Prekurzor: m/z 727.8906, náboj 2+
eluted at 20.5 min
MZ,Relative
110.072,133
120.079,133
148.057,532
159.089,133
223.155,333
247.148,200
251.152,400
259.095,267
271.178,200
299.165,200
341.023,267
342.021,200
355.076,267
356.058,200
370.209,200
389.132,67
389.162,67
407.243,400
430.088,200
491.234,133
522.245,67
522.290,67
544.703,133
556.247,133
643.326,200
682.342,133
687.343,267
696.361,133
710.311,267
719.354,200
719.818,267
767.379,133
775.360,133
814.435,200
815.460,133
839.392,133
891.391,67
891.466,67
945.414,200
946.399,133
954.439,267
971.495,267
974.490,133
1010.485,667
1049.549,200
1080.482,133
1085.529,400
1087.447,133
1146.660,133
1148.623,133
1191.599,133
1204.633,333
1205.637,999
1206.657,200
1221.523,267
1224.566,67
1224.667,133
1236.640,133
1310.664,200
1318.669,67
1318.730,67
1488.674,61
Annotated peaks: 814.435 (y8), 1204.633 (y12), 251.152 (b2), 407.243 (b4), 767.379 (b8-H2O), 1205.637 (b12-H2O), 223.155 (a2), 110.072 (Imm-H)
Likeliest peptide: HIGVAYSGLLPDGR (prob. 60%); else none of these (prob. 40%)
Neutral mass: 1453.767 Da

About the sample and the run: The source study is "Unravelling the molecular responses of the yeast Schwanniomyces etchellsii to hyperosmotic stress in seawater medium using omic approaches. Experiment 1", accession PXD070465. Experimental condition: organism: Schwanniomyces etchellsii; strain: CECT 11406; material: yeast cells. Protein cleavage by trypsin. Source instrument: TripleTOF 6600+.